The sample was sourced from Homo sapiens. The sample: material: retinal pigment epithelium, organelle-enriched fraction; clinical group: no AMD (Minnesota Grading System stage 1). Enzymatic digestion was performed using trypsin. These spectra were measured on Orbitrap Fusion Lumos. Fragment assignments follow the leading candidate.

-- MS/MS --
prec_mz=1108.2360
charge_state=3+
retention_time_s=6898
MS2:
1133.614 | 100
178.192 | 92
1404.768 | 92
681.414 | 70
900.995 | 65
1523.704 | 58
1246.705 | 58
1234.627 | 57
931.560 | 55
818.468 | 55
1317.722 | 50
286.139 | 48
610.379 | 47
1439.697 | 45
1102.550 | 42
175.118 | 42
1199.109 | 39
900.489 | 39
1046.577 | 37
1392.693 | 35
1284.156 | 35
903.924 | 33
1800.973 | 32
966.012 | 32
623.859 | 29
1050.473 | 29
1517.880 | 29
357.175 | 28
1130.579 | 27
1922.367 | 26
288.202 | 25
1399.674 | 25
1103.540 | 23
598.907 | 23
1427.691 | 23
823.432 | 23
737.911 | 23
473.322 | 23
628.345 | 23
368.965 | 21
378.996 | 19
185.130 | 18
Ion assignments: 175.118 = y1 +R; 288.202 = y2 +L; 473.322 = y3 +K[Carbamidomethyl]; 610.379 = y4 +H; 681.414 = y5 +A; 818.468 = y6 +H; 931.560 = y7 +L; 1046.577 = y8 +D; 1133.614 = y9 +S; 1246.705 = y10 +L; 623.859 = y10 2+; 1317.722 = y11 +A; 1404.768 = y12 +S; 1517.880 = y13 +L; 900.489 = y16 2+ +PNA; 966.012 = y17 2+ +M; 1130.579 = y20 2+ +VDD; 1199.109 = y21 2+ +H; 1234.627 = y22 2+ +A; 1284.156 = y23 2+ +V; 286.139 = b3 +VAD; 357.175 = b4 +A; 1392.693 = b14; 1523.704 = b15 +M; 1102.550 = prec-NH3 3+; 185.130 = internal AL; 900.995 = y16 2+ iso1
Suggested sequence: VADALTNAVAHVDDMPNALSALSDLHAHK[Carbamidomethyl]LR
Estimated probability: 0.55
Runners-up: VADALTNAVAHVDDMPNALSALSDLHAH[Carbamidomethyl]KLR, 0.30
From protein: Hemoglobin subunit alpha (HBA1, P69905)
Position in protein: 63-93
Neutral mass: 3321.686 Da